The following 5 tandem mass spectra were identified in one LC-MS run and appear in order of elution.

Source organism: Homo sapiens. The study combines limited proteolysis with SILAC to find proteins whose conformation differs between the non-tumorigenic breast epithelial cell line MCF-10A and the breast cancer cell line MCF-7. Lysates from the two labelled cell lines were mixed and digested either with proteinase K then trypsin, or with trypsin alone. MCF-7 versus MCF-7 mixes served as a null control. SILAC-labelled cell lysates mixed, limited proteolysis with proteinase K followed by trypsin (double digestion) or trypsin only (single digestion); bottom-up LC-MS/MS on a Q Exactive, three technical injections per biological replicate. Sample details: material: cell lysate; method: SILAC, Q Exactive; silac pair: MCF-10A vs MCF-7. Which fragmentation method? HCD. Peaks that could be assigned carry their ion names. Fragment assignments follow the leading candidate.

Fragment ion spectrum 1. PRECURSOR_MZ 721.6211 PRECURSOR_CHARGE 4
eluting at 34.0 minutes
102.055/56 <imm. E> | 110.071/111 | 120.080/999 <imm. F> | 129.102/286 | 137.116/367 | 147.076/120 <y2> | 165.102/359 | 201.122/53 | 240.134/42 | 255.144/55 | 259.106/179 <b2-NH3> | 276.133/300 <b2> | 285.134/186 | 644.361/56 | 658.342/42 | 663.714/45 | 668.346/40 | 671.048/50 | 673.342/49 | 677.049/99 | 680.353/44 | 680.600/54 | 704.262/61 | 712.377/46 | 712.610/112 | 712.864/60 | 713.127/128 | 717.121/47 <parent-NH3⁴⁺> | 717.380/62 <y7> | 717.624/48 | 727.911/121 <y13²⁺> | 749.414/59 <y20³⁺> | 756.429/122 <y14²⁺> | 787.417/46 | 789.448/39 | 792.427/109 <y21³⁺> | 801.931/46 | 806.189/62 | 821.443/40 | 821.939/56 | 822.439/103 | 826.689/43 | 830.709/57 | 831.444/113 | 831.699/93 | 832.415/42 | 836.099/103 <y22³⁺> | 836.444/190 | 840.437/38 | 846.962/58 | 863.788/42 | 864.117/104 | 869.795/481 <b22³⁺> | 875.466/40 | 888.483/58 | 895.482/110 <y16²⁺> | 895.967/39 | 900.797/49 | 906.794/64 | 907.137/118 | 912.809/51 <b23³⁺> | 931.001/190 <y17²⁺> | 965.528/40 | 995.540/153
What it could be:
- FQTMEEKKAFMGPLKKDRIAKEEGA as its M+1 isotope (confidence 0.90)
Calculated mass: 2881.4830 Da; Matched intensity: 43%; Bonds covered: 11 of 24

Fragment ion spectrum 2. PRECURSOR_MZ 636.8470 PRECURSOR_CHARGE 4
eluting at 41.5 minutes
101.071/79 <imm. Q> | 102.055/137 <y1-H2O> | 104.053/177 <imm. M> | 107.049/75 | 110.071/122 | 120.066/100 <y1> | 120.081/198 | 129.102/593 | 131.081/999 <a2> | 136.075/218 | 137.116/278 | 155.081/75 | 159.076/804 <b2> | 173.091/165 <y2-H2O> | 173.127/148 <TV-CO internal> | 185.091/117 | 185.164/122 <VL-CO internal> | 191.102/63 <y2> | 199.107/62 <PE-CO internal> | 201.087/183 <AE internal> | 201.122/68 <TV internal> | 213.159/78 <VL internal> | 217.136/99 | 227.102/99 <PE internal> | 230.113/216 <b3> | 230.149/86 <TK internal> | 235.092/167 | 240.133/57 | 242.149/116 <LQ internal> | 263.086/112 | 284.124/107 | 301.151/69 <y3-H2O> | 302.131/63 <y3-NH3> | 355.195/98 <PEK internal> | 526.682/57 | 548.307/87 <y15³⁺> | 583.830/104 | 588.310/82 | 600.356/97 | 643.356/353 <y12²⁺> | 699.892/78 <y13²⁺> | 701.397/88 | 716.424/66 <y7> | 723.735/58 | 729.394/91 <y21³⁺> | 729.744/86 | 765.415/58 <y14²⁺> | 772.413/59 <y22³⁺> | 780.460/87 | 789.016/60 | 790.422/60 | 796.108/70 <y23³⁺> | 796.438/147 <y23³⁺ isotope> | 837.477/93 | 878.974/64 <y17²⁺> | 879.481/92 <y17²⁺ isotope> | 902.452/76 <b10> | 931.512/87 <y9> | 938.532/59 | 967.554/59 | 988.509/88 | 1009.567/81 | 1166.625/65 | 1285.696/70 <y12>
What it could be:
- SAAETVTKGGIMLPEKSQGKVLQAT (confidence 0.90)
Calculated mass: 2543.3629 Da; Matched intensity: 61%; Bonds covered: 12 of 24

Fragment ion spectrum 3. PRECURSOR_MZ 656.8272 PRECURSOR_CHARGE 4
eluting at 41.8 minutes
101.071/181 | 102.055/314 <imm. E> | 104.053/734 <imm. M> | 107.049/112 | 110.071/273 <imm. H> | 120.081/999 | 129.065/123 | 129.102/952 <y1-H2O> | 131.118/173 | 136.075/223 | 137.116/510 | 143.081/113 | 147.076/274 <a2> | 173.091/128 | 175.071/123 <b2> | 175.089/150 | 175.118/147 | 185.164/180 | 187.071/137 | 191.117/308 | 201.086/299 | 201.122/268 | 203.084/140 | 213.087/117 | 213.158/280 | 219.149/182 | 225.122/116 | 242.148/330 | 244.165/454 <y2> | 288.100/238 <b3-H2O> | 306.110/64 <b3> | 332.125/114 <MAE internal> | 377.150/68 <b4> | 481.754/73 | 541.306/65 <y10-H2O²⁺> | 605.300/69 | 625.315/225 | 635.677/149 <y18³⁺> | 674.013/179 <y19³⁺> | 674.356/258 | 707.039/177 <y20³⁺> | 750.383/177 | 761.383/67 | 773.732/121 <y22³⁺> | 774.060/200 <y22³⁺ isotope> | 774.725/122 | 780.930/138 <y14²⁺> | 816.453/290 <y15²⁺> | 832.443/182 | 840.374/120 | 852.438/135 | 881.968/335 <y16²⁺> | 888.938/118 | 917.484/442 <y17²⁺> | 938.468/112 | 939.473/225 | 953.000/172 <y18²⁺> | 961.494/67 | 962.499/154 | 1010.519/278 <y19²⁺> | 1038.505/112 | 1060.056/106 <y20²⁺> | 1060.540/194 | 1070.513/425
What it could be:
- SSMAEVDAAMAARPHSIDGRVVEPK (confidence 0.90)
Calculated mass: 2623.2847 Da; Matched intensity: 44%; Bonds covered: 11 of 24

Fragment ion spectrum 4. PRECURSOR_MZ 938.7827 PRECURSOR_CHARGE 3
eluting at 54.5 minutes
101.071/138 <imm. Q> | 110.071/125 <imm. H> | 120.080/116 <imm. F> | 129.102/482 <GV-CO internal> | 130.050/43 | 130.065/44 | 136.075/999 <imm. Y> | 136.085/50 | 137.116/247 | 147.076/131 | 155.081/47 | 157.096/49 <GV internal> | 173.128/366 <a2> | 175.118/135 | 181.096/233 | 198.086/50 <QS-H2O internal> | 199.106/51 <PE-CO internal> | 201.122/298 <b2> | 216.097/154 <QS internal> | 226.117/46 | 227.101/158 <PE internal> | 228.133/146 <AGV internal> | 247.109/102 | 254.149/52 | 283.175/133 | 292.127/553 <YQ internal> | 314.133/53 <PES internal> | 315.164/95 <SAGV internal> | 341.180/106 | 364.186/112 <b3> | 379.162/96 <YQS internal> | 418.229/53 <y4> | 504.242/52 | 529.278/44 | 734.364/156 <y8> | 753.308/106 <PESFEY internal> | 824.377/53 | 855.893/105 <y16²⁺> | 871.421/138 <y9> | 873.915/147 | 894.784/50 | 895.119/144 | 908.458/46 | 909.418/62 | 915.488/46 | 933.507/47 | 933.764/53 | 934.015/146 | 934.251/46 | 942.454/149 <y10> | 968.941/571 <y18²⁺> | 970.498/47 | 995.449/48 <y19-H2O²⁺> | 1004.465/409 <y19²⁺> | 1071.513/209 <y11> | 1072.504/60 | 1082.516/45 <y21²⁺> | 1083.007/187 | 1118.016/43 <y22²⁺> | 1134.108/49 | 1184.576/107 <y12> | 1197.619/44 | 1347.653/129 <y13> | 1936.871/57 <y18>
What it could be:
- SLYQSAGVAPESFEYIEAHGTGTKVGD as its M+1 isotope (confidence 0.90)
Calculated mass: 2812.3192 Da; Matched intensity: 70%; Bonds covered: 14 of 26

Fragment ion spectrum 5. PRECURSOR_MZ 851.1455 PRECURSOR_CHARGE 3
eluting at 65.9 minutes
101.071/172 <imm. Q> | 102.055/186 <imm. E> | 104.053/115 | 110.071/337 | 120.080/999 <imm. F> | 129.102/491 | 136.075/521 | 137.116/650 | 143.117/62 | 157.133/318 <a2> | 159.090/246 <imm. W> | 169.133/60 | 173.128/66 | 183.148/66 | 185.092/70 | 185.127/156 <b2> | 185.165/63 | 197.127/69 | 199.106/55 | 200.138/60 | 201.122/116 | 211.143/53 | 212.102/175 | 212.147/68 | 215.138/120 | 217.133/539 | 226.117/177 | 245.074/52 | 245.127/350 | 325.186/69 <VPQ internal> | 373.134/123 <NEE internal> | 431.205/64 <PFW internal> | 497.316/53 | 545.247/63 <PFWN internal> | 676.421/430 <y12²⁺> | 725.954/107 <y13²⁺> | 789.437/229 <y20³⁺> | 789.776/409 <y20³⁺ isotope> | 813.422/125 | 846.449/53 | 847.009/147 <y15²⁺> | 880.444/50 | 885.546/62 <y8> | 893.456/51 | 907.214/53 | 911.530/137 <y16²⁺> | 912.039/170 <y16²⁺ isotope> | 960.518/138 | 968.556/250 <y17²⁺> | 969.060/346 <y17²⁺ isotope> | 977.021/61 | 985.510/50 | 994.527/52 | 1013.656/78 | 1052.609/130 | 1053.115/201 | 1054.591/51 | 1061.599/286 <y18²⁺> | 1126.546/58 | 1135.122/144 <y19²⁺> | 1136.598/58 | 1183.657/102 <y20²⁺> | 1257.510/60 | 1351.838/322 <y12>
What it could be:
- ALPFWNEEIVPQIKEGKRVLIA as its M+1 isotope (confidence 0.85)
- something else (confidence 0.15)
Calculated mass: 2549.4370 Da; Matched intensity: 49%; Bonds covered: 9 of 21